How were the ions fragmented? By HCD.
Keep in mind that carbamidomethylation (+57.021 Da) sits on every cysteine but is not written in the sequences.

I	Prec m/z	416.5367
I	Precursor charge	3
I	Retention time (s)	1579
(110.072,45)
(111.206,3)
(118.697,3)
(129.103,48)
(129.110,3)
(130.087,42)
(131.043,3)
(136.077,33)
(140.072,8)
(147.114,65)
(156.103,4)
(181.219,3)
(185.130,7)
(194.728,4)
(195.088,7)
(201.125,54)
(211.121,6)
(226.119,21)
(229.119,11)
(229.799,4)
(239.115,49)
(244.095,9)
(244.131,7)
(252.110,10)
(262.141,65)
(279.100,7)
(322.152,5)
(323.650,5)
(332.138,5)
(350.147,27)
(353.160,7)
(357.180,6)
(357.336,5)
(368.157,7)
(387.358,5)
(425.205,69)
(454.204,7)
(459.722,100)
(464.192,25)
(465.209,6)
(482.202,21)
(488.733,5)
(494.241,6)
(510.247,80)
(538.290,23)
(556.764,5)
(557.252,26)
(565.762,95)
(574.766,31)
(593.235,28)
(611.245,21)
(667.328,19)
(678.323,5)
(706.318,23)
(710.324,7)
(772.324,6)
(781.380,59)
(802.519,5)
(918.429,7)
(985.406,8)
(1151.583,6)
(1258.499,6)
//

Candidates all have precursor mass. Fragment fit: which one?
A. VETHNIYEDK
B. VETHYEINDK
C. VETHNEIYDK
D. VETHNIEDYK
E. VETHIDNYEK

C, sequence VETHNEIYDK. The b and y ion matches total 9 for A, 8 for B, 12 for C, 9 for D and 7 for E.

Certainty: near certain, 99%
Matched peaks: 459.722 [y7²⁺]; 565.762 [y9-H2O²⁺]; 510.247 [y8²⁺]; 425.205 [y3]; 262.141 [y2]; 147.114 [y1]; 781.380 [y6]; 201.125 [a2]; 239.115 [internal-TH]; 129.103 [y1-H2O]; 110.072 [immonium H]; 130.087 [y1-NH3]; 136.077 [immonium Y]; 574.766 [y9²⁺]; 350.147 [internal-ETH-H2O]; 538.290 [y4]; 482.202 [internal-ETHN]; 667.328 [y5]; 229.119 [b2]; 252.110 [internal-HN]; 244.095 [internal-NE]; 368.157 [internal-ETH]; 244.131 [y2-H2O]; 353.160 [internal-THN]; 710.324 [b6]; 918.429 [y7]; 279.100 [internal-YD]; 494.241 [internal-HNEI]; 357.180 [internal-NEI]; 211.121 [internal-TH-CO]